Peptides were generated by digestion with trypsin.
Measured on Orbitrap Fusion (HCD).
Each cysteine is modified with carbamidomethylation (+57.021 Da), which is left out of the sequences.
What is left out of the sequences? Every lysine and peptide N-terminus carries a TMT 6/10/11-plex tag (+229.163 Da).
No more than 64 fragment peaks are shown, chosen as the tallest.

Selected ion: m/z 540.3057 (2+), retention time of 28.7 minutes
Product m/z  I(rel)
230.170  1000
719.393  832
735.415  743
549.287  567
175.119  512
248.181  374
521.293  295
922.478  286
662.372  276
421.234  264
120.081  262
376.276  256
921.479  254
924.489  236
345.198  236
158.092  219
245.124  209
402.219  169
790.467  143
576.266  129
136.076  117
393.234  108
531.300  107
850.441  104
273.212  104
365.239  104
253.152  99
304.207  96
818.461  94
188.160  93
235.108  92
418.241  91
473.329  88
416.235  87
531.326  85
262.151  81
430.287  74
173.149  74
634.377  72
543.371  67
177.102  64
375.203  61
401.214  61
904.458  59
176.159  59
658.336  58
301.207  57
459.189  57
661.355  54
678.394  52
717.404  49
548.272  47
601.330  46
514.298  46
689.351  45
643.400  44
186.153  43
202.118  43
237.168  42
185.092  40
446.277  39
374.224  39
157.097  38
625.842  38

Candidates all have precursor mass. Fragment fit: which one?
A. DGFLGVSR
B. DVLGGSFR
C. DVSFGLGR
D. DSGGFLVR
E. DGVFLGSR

Option A, DGFLGVSR. Count the b and y ions that match: 12 for A, 3 for B, 4 for C, 3 for D and 7 for E.

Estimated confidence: high
Ions assigned:
120.081	imm. F
157.097	int(GV)
158.092	y1-NH3
175.119	y1
230.170	tag ion
245.124	y2-NH3
262.151	y2
345.198	b1
374.224	a2
375.203	int(GFLG)
401.214	y4-NH3
402.219	b2
418.241	y4
514.298	y5-NH3
521.293	a3
531.300	parent-H2O++
531.326	y5
549.287	b3
634.377	a4
662.372	b4
678.394	y6
717.404	y7-H2O
719.393	b5
735.415	y7
790.467	a6
818.461	b6